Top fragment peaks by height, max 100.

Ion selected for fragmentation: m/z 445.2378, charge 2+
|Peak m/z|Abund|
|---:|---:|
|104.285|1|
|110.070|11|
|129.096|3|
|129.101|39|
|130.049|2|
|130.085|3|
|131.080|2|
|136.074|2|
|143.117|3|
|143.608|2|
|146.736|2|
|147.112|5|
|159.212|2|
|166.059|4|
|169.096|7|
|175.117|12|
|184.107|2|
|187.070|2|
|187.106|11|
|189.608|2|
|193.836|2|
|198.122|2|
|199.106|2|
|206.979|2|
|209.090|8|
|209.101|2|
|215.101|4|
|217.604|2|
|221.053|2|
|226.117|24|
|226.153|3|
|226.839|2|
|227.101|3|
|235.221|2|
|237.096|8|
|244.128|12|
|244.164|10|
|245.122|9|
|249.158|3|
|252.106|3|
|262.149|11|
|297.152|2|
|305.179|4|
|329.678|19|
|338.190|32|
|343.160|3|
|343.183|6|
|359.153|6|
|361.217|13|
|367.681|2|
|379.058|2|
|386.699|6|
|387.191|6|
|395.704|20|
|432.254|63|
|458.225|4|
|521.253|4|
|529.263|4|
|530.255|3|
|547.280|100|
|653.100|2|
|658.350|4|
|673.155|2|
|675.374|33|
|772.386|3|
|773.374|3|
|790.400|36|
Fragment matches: {"y1 +R": 175.117, "y2 +S": 262.149, "y3 +V": 361.217, "y4 +A": 432.254, "y5 +D": 547.280, "y6 +K": 675.374, "y6++": 338.190, "y7 +D": 790.400, "y7++": 395.704, "b2 +VD": 215.101, "b4 +KD": 458.225, "b5 +A": 529.263, "y2-NH3": 245.122, "y5-NH3": 530.255, "y6-NH3": 658.350, "y6-NH3++": 329.678, "y7-H2O": 772.386, "y7-NH3": 773.374, "y7-H2O++": 386.699, "y7-NH3++": 387.191, "a2": 187.106, "int. DA": 187.070, "int. DK": 244.128, "int. DKD": 359.153}
Shortlist:
1. VDKDAVSR | 99%
Modifications: none
Elemental formula: C36H64N12O14
Calculated mass: 888.4665 Da
Backbone bonds with an ion: 7 of 7
Observed mass: 888.461 Da

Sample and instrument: The digesting enzyme was trypsin. Spectra from Orbitrap Fusion Lumos, fragmentation method HCD.